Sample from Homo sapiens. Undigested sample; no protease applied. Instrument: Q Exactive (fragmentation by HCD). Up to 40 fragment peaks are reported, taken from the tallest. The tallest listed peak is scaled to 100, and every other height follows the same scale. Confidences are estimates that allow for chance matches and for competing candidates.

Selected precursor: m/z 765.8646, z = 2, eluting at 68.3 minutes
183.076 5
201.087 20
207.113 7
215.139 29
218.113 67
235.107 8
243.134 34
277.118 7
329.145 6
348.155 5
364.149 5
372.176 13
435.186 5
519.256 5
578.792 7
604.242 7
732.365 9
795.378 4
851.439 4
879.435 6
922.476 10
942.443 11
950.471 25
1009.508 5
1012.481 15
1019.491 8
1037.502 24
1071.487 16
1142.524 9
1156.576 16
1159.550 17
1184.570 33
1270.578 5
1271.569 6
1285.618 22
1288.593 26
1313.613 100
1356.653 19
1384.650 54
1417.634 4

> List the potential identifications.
{"LEEFGRFASFEAQ": "high, 99%"}

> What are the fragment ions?
y2 +AQ 218.113, y9 1012.481, y10 +F 1159.550, y11 +E 1288.593, y12 +E 1417.634, b2 +LE 243.134, b3 +E 372.176, b6 +FGR 732.365, b7 +F 879.435, b8 +A 950.471, b9 +S 1037.502, b9 2+ 519.256, b10 +F 1184.570, b11 +E 1313.613, b12 +A 1384.650, y2-NH3 201.087, y3-H2O 329.145, y10-NH3 1142.524, y11-H2O 1270.578, y11-NH3 1271.569, b9-H2O 1019.491, a2 215.139, a7 851.439, a8 922.476, a9 1009.508, a10 1156.576, a11 1285.618, a12 1356.653, int(SF-CO) 207.113, int(SF) 235.107, int(EF) 277.118, int(FEA) 348.155, int(SFE) 364.149, int(ASFE) 435.186

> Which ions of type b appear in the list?
b2, b3, b6, b7, b8, b9, b10, b11 and b12.

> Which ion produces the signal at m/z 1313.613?
m/z 1313.613 corresponds to b11, i.e. the first 11 residues (LEEFGRFASFE), charge 1+.